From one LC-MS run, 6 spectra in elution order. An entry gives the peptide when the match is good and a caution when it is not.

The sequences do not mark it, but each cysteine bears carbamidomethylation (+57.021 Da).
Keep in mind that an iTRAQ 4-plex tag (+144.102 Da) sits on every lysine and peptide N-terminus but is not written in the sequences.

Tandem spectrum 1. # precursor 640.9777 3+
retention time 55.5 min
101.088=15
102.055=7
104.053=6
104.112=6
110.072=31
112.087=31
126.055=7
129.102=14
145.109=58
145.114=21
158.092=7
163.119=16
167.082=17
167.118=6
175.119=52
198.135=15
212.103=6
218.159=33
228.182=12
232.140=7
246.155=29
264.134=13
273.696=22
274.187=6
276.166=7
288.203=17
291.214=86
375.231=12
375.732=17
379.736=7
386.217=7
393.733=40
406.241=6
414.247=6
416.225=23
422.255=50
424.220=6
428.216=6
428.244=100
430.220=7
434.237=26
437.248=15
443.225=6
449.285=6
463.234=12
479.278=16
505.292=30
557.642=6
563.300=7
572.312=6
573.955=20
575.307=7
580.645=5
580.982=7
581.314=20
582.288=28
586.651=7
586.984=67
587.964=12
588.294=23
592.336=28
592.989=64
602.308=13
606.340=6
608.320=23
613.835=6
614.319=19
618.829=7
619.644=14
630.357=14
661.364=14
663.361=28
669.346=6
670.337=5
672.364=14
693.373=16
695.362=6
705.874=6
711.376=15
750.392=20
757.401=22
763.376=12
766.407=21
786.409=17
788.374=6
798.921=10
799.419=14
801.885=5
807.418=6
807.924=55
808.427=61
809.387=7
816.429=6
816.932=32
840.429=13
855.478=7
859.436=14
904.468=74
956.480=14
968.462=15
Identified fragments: {"y1": 291.214, "y2": 422.255, "y4": 670.337, "y8": 968.462, "b1": 246.155, "b3": 434.237, "b5": 630.357, "b6^2": 393.733, "y1-NH3": 274.187, "y3-CH4SO": 505.292, "y4-CH4SO": 606.340, "y5-CH4SO": 693.373, "y6-CH4SO": 750.392, "y7-CH4SO": 807.418, "y8-CH4SO": 904.468, "y12-H3PO4^2": 695.362, "b3-H2O": 416.225, "b7-H3PO4": 855.478, "b7-H3PO4^2": 428.244, "a1": 218.159, "a3": 406.241, "p-H3PO4^3": 608.320, "p-CH4SO^3": 619.644, "PGG internal": 212.103, "imm(M)": 104.053, "imm(R-NH3)": 112.087, "cleaved tag": 145.109}
Likeliest peptide: TSTPVRS(+79.97)PGGSTM(+15.99)MK (confidence 0.95)

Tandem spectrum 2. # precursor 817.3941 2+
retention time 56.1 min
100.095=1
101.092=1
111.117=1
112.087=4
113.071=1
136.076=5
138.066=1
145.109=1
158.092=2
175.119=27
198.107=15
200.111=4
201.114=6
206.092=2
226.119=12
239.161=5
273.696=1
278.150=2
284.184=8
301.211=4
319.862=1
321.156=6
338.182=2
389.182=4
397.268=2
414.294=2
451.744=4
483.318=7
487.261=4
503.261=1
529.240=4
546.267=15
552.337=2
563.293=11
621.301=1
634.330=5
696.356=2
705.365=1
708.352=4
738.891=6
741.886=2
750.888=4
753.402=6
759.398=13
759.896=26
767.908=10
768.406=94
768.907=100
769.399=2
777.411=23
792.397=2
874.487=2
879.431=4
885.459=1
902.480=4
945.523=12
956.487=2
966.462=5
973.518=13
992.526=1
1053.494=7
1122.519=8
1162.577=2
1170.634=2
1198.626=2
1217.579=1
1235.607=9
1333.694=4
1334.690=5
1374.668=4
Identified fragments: {"y1": 175.119, "y2": 338.182, "y4": 563.293, "y5": 634.330, "y6": 705.365, "y7": 792.397, "y8": 879.431, "y9": 966.462, "y10": 1053.494, "b1": 301.211, "b2": 414.294, "y1-NH3": 158.092, "y2-NH3": 321.156, "y4-NH3": 546.267, "y11-H3PO4": 1122.519, "y12-H3PO4": 1235.607, "b2-NH3": 397.268, "b3-H3PO4": 483.318, "b8-H3PO4": 902.480, "b8-H3PO4^2": 451.744, "b9-H3PO4": 973.518, "b9-H3PO4^2": 487.261, "b11-H3PO4": 1198.626, "p-H3PO4^2": 768.406, "PQ internal": 226.119, "PQY internal": 389.182, "imm(R-NH3)": 112.087, "imm(Y)": 136.076, "cleaved tag": 145.109, "p-H3PO4^2 13C": 768.907}
Likeliest peptide: RLS(+79.97)SSSSAAPQYR (confidence 0.98)

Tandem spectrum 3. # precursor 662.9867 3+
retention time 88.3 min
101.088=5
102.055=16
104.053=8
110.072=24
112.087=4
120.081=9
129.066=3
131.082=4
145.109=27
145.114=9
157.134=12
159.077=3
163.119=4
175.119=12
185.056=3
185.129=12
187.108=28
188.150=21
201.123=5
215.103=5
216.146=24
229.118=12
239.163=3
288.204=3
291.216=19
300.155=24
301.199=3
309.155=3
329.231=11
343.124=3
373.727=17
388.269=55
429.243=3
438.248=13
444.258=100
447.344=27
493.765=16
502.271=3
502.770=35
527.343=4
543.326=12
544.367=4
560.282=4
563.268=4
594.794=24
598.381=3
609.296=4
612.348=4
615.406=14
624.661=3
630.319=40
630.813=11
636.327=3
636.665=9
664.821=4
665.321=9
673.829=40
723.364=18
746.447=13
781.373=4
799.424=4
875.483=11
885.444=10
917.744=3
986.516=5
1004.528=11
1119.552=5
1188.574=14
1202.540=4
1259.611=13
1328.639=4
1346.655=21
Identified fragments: {"y1": 291.216, "y2": 388.269, "y3": 544.367, "y4": 615.406, "y5": 746.447, "y5^2": 373.727, "y6": 875.483, "y6^2": 438.248, "y7": 1004.528, "y7^2": 502.770, "y8": 1119.552, "y8^2": 560.282, "b1": 216.146, "b2": 329.231, "b3": 444.258, "b4": 543.326, "y3-NH3": 527.343, "y4-NH3": 598.381, "y6-H2O^2": 429.243, "y7-H2O": 986.516, "y7-H2O^2": 493.765, "y9-H3PO4": 1188.574, "y9-H3PO4^2": 594.794, "y10-H3PO4": 1259.611, "y11-H3PO4": 1346.655, "y11-H3PO4^2": 673.829, "y12-H3PO4^2": 723.364, "b5-H2O": 612.348, "b8-H3PO4": 885.444, "a1": 188.150, "SA-CO internal": 131.082, "SA internal": 159.077, "VS internal": 187.108, "LD-CO internal": 201.123, "DV internal": 215.103, "LD internal": 229.118, "imm(E)": 102.055, "imm(M)": 104.053, "imm(R-NH3)": 112.087, "cleaved tag": 145.109}
Likeliest peptide: ALDVSAS(+79.97)DEEMARPK (confidence 0.95)

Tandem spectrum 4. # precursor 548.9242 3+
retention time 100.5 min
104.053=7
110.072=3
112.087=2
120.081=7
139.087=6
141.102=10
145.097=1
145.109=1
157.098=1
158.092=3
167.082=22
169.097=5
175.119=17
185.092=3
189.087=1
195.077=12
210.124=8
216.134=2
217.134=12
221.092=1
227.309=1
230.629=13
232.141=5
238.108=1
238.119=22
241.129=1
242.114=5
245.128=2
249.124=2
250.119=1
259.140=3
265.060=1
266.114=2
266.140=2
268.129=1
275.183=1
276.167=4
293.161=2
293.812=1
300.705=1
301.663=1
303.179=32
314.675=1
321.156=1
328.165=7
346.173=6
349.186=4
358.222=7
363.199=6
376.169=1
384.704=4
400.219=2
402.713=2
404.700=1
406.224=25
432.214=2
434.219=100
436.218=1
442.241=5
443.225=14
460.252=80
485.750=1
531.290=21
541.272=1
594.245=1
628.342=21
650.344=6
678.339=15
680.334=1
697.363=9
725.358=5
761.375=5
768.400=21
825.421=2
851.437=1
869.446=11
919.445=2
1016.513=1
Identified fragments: {"y1": 175.119, "y2": 276.167, "y3": 363.199, "y4": 460.252, "y4^2": 230.629, "y5": 531.290, "y6": 628.342, "y6^2": 314.675, "b1": 232.141, "b2": 303.179, "b3": 434.219, "b5": 678.339, "y1-NH3": 158.092, "y2-NH3": 259.140, "y3-NH3": 346.173, "y4-H2O": 442.241, "y4-NH3": 443.225, "y7-H3PO4": 697.363, "y7-H3PO4^2": 349.186, "y8-H3PO4": 768.400, "y8-H3PO4^2": 384.704, "y9-H3PO4": 869.446, "b6-H2O": 761.375, "b8-H3PO4": 919.445, "a2": 275.183, "a3": 406.224, "a5": 650.344, "PA-CO internal": 141.102, "PS-CO internal": 157.098, "PS-H2O internal": 167.082, "PA internal": 169.097, "PS internal": 185.092, "ST internal": 189.087, "PF-CO internal": 217.134, "PF internal": 245.128, "FT internal": 249.124, "S(+79.97)P internal": 265.060, "MPF internal": 376.169, "imm(M)": 104.053, "imm(R-NH3)": 112.087, "imm(F)": 120.081, "cleaved tag": 145.109}
Likeliest peptide: SAMPFTAS(+79.97)PAPSTR (confidence 0.99)

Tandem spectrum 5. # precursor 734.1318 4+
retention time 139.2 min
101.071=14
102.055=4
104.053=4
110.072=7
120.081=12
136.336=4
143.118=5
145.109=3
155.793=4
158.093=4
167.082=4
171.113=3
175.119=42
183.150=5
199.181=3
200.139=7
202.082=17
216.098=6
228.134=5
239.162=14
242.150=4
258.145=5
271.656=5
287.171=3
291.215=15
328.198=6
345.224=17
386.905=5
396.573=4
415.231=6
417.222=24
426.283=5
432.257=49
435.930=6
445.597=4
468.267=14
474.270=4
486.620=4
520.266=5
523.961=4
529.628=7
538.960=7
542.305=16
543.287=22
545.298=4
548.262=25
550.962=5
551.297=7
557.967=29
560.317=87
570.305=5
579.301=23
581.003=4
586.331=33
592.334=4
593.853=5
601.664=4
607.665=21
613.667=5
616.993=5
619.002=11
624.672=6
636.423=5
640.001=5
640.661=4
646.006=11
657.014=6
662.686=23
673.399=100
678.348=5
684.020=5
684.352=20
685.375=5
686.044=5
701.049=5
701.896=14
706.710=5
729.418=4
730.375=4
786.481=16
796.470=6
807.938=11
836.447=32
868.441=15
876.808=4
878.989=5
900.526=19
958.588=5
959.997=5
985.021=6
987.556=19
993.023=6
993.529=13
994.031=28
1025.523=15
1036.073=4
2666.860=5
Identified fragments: {"y1": 175.119, "y3": 345.224, "y4": 432.257, "y5": 560.317, "y6": 673.399, "y7": 786.481, "y8": 900.526, "y9": 987.556, "b3": 417.222, "b4": 548.262, "b8^2": 593.853, "y1-NH3": 158.093, "y3-NH3": 328.198, "y4-NH3": 415.231, "y5-H2O": 542.305, "y5-NH3": 543.287, "y5-H2O^2": 271.656, "b10-H3PO4^2": 701.896, "b13-H3PO4^2": 868.441, "b16-H3PO4^2": 1025.523, "a4": 520.266, "GI-CO internal": 143.118, "GI internal": 171.113, "NI-CO internal": 200.139, "SN internal": 202.082, "SQ internal": 216.098, "NI internal": 228.134, "LQ internal": 242.150, "GIS internal": 258.145, "imm(Q)": 101.071, "imm(E)": 102.055, "imm(M)": 104.053, "imm(F)": 120.081, "cleaved tag": 145.109}
Likeliest peptide: GSQMPLKRFS(+79.97)M(+15.99)EGISNILQSGIR (confidence 0.99)

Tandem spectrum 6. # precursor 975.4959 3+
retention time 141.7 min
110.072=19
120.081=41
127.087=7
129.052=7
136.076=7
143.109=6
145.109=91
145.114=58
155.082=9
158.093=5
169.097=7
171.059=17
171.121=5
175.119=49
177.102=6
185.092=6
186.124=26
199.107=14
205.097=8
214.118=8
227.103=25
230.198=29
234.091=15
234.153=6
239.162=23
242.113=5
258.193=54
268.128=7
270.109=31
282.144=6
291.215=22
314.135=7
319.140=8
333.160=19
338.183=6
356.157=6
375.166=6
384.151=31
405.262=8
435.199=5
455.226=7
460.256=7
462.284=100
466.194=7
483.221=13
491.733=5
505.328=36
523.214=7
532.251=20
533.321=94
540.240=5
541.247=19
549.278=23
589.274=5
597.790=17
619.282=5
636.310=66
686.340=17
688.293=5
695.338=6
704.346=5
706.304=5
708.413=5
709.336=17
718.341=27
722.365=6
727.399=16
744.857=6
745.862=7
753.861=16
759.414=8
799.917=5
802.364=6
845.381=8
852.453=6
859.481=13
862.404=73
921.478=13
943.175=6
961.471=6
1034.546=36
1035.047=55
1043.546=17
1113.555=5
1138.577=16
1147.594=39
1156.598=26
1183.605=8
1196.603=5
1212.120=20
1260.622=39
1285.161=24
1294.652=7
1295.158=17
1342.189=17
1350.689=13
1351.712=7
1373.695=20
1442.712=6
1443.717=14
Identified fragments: {"y1": 175.119, "y2": 338.183, "y4": 549.278, "y5": 636.310, "y7": 862.404, "y8": 961.471, "y11": 1260.622, "y12": 1373.695, "b1": 258.193, "b2": 405.262, "b3": 462.284, "b4": 533.321, "b6": 759.414, "y1-NH3": 158.093, "y3-NH3": 435.199, "y4-NH3": 532.251, "y5-NH3": 619.282, "y7-NH3": 845.381, "y14-H3PO4^2": 799.917, "y19-H3PO4^2": 1034.546, "y21-H3PO4^2": 1147.594, "b13-H3PO4^2": 727.399, "a1": 230.198, "a4": 505.328, "AP internal": 169.097, "FG-CO internal": 177.102, "PS internal": 185.092, "PT internal": 199.107, "FG internal": 205.097, "PE internal": 227.103, "EPS internal": 314.135, "PNY internal": 375.166, "PESPNY internal": 688.293, "imm(F)": 120.081, "imm(Y)": 136.076, "cleaved tag": 145.109, "y19-H3PO4^2 13C": 1035.047}
Likeliest peptide: LFGAPEPSTIARS(+79.97)LPTTVPESPNYR (confidence 0.75); LFGAPEPS(+79.97)TIARSLPTTVPESPNYR (confidence 0.15); LFGAPEPST(+79.97)IARSLPTTVPESPNYR (confidence 0.10)
Positional isomers that this scan does not fully resolve.

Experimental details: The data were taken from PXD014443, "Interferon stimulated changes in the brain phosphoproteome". The origin of the sample is Mus musculus. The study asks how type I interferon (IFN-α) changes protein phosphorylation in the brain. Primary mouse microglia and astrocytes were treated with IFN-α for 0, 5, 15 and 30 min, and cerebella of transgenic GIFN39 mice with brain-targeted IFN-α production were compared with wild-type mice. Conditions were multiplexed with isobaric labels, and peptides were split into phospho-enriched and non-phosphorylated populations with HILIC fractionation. The sample: material: primary astrocytes; extract: singly phosphorylated peptides; fraction: 2. Enzyme used for proteolysis: trypsin. Acquisition was done on Q Exactive.